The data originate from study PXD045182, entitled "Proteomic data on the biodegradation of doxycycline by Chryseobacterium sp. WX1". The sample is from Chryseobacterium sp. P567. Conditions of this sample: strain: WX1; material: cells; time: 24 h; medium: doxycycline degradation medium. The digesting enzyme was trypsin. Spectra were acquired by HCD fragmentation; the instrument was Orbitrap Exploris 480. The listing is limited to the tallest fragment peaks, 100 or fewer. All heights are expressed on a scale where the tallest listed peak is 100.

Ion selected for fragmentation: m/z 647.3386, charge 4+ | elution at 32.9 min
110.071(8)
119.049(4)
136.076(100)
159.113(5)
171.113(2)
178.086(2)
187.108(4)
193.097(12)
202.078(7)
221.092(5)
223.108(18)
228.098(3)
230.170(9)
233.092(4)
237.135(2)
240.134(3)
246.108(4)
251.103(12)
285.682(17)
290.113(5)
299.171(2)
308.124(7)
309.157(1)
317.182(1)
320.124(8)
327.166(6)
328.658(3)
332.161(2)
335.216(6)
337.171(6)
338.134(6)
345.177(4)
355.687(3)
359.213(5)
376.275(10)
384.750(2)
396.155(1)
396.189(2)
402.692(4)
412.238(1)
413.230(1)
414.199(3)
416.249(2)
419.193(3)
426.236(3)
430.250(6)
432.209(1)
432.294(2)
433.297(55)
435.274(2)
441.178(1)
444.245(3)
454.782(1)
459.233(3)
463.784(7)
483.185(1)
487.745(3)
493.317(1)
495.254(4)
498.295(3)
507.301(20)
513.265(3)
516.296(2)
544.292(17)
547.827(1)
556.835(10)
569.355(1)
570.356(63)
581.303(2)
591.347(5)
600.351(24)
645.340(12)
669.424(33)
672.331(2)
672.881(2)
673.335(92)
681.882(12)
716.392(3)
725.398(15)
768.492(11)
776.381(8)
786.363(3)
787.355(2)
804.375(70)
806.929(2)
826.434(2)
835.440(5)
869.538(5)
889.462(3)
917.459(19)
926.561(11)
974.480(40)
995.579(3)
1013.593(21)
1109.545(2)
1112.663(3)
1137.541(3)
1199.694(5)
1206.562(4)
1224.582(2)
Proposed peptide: [TMT6plex]-EANEMLGYSYSVSGTVVHGK[TMT6plex]
Confidence: 0.99
Lower-ranked matches: none in contention
Modifications: a TMT 6/10/11-plex tag on the N-terminus and a TMT 6/10/11-plex tag on K20; Precursor error: +2.0 ppm; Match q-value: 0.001; Observed mass: 2585.325 Da
Fragment matches: 110.071 = immonium H, 136.076 = immonium Y, 159.113 = int SV-CO, 171.113 = int LG, 187.108 = int SV, 193.097 = int GY-CO, 221.092 = int GY, 223.108 = int YS-CO, 228.098 = int SGT-H2O, 230.170 = cleaved tag, 233.092 = int YS-H2O, 237.135 = int VH, 246.108 = int SGT, 251.103 = int YS, 285.682 = y3++, 290.113 = int GYS-H2O, 308.124 = int GYS, 320.124 = int SYS-H2O, 335.216 = y4++, 338.134 = int SYS, 345.177 = int VSGT, 359.213 = b1, 376.275 = y1, 384.750 = y5++, 412.238 = b2-H2O, 430.250 = b2, 433.297 = y2, 435.274 = y6++, 454.782 = y7-H2O++, 463.784 = y7++, 498.295 = y8-H2O++, 507.301 = y8++, 516.296 = a3, 544.292 = b3, 547.827 = y9-H2O++, 556.835 = y9++, 570.356 = y3, 591.347 = y10-H2O++, 600.351 = y10++, 645.340 = a4, 669.424 = y4, 672.881 = y11-H2O++, 673.335 = b4, 681.882 = y11++, 716.392 = y12-H2O++, 725.398 = y12++, 768.492 = y5, 776.381 = a5, 786.363 = b5-H2O, 787.355 = b5-NH3, 804.375 = b5, 806.929 = y13++, 826.434 = y14-H2O++, 835.440 = y14++, 869.538 = y6, 889.462 = a6, 917.459 = b6, 926.561 = y7, 974.480 = b7, 995.579 = y8-H2O, 1013.593 = y8, 1109.545 = a8, 1112.663 = y9, 1137.541 = b8, 1199.694 = y10, 1206.562 = b9-H2O, 1224.582 = b9